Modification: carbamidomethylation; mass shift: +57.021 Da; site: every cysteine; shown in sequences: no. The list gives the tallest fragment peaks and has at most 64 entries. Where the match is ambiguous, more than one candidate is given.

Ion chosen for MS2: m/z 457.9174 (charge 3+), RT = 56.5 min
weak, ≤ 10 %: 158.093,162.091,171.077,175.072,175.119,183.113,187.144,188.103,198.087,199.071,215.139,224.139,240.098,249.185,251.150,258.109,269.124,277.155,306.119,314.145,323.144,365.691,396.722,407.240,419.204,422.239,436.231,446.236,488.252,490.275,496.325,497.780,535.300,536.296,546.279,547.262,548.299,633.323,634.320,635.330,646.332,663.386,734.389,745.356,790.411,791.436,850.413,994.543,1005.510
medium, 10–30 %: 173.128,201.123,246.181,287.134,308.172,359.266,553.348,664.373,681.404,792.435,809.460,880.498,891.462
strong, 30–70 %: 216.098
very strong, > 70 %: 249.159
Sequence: YLTNAQQGHLVK
Match confidence: very strong
Calculated monoisotopic mass: 1370.7306 Da
Matched intensity: 62%
Cleavages seen: 9 of 11
Measured neutral mass: 1370.730 Da
Order not fixed by the main ion series: Y1-L2, V11-K12
Peak labels:
- a2+, 249.159
- int(TN), 216.098
- y8+, 880.498
- y5+, 553.348
- int(TNA), 287.134
- y6+, 681.404
- int(GHL), 308.172
- y7-NH3+, 792.435
- y2+, 246.181
- y6-NH3+, 664.373
- y3+, 359.266
- y7+, 809.460
- b2+, 277.155
- y10++, 548.299
- y4+, 496.325
- int(TNA-H2O), 269.124
- y7-NH3++, 396.722
- int(LT-CO), 187.144
- int(QGH), 323.144
- y9+, 994.543
- int(GHLV), 407.240
- int(TN-H2O), 198.087
- int(NAQ), 314.145
- int(HL), 251.150
- int(QGHL), 436.231
- int(TN-CO), 188.103
- int(LT), 215.139
- y9++, 497.780

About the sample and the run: Experimental condition: organism: Trichodesmium; material: colonies of mixed morphology; setting: open ocean surface, subtropical Atlantic; extract: SDS protein extract, tryptic digest. The protease used was trypsin. The spectra were recorded on Q Exactive HF.